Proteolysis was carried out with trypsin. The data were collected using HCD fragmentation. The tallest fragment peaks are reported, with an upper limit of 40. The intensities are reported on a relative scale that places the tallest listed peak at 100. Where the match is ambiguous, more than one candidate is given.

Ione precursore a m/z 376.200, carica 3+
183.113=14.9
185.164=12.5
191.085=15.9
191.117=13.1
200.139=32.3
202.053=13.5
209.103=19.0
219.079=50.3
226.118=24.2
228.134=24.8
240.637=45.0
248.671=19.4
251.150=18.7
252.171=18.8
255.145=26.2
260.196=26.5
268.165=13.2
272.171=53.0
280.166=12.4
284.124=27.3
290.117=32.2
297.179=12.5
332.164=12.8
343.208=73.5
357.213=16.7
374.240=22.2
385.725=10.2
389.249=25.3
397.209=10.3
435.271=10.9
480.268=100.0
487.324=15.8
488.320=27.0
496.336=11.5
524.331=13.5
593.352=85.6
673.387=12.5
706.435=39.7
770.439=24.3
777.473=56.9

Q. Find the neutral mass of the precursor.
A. The neutral mass is 1125.578 Da, from (m/z − 1.00728) × 3.

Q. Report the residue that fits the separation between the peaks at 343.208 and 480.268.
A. The residue matching the gap of 137.060 is histidine (H), residue mass 137.059.

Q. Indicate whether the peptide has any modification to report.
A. Yes, list oxidation on M1.

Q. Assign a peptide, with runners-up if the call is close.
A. M[Oxidation]AMALLHAPR (95%)

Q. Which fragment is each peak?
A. 272.171: y2, 343.208: y3, 480.268: y4, 240.637: y4++, 593.352: y5, 297.179: y5++, 706.435: y6, 777.473: y7, 219.079: b2, 255.145: y2-NH3, 191.085: a2, 209.103: internal HA, 251.150: internal LH, 435.271: internal ALLH
Probable co-eluting peptide: NIKPGELNLK, charge 3, m/z 375.89; its peaks: 228.134: b2, 260.196: y2, 374.240: y3, 487.324: y4, 673.387: y6, 770.439: y7